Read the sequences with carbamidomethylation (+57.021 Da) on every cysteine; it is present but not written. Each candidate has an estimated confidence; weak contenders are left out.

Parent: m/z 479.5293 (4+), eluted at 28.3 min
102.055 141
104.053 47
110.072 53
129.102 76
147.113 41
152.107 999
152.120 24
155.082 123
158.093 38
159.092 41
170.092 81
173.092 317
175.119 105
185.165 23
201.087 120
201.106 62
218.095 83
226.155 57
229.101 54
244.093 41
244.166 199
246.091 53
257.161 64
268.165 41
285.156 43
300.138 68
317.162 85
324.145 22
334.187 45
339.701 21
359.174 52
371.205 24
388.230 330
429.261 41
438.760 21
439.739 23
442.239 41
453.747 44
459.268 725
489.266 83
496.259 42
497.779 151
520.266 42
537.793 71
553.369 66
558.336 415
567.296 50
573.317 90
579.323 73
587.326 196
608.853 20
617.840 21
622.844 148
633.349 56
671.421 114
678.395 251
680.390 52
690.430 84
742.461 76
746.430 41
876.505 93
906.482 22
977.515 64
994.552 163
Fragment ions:
  175.119 y1
  388.230 y4
  459.268 y5
  558.336 y6
  671.421 y7
  742.461 y8
  579.323 b5
  678.395 b6
  339.701 b6++
  906.482 b8
  453.747 b8++
  977.515 b9
  489.266 b9++
  587.326 b10++
  622.844 b11++
  158.093 y1-NH3
  257.161 y2-NH3
  371.205 y4-NH3
  442.239 y5-NH3
  201.106 int(PM-CO)
  229.101 int(PM)
  268.165 int(AK(+68.03))
  285.156 int(VAGG)
  300.138 int(PMA)
  496.259 int(PMAK(+68.03))
  567.296 int(PMAK(+68.03)A)
  102.055 immonium E
  104.053 immonium M
  110.072 immonium H
Shortlist:
  KLEHAVPMAK(+68.03)ALVAGGVR [high, 99%]
Formula: C86H147N25O22S
Calculated mass: 1914.0873 Da
Error: +0.4 ppm
Share of listed intensity explained: 49%
Backbone bonds with an ion: 10 of 17
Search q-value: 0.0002
Protein's organism: Escherichia coli
Precursor neutral mass: 1914.088 Da
Stretches of unproven order: K1-A5, P7-M8, G15-V17

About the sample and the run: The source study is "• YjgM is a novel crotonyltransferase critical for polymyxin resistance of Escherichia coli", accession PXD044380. The sample was prepared from Escherichia coli. The study asks whether lysine crotonylation occurs in Escherichia coli and how the crotonyltransferase YjgM affects polymyxin resistance through crotonylation of PmrA. Crotonylated peptides were enriched from whole-cell protein digests and analysed by LC-MS/MS. Only one wild-type run is deposited here. Sample conditions: material: whole-cell protein; genotype: wild type; extract: crotonyl-lysine peptide enrichment. Digestion of the proteins employed trypsin. Instrument: Q Exactive; fragmentation: HCD.